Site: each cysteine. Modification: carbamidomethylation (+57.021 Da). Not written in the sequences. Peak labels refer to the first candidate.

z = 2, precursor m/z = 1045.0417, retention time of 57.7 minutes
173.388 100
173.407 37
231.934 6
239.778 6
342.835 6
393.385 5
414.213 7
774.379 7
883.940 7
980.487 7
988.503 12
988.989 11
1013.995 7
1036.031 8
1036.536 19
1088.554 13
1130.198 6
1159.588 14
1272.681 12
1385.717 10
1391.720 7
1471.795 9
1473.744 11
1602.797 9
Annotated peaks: 1088.554: y10; 1159.588: y11 +A; 1272.681: y12 +L; 1473.744: y14 +NS; 1602.797: y15 +E; 988.503: y18^2+ +PLY; 1471.795: b14; 1036.031: precursor-18^2+; 1036.536: precursor-17^2+
Assignment: LPLYENSLAGGSLRPVCDK - fairly confident
Modifications: only the fixed ones; Formula: C91H149N25O29S; Calculated monoisotopic mass: 2088.0674 Da; Precursor error: +0.7 ppm; Share of listed intensity explained: 32%; Bonds covered: 7 of 18; Precursor neutral mass: 2088.069 Da; Order not shown by the fragments: P2-Y4, N6-S7, G10-R14, P15-K19

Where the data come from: Material from Ferrimicrobium acidiphilum DSM 19497 was analysed. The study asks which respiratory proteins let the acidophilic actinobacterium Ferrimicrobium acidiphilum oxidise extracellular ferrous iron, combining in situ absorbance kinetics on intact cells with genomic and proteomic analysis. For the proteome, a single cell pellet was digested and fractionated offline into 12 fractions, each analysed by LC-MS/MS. Sample details: run type: fraction series; strain: DSM 19497; material: cells; fraction: basic reverse phase fraction 12. The sample was digested using trypsin. MS2 spectra: HCD, acquired on Orbitrap Fusion.